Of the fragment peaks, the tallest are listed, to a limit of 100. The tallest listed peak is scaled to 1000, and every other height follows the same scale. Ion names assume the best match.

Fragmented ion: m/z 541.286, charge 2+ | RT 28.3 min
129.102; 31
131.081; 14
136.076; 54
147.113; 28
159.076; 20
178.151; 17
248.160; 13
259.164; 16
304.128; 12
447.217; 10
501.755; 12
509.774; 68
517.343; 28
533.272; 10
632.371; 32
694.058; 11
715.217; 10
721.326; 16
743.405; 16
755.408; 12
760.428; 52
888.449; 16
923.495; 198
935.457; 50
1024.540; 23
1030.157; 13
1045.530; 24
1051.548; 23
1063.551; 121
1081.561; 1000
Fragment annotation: 147.11 is y1 +K | 248.16 is y2 +T | 517.34 is y4 +RL | 632.37 is y5 +D | 760.43 is y6 +Q | 923.50 is y7 +Y | 1024.54 is y8 +T | 159.08 is b2 +GT | 721.33 is b6 | 935.46 is b8 +LT | 129.10 is y1-H2O | 743.41 is y6-NH3 | 304.13 is b3-H2O | 131.08 is a2 | 1081.56 is prec | 136.08 is Imm-Y
Rank 1: GTYQDRLTK
Posterior probability: 99%
Share of listed intensity explained: 81%
Bond coverage: 8 of 8
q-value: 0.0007
Neutral mass: 1080.557 Da
Order not fixed by the main ion series: none

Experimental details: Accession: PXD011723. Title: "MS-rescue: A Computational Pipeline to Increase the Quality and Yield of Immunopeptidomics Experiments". Species of origin: Homo sapiens. The workflow contained no protease digestion step. The mass spectrometer was Orbitrap Fusion Lumos.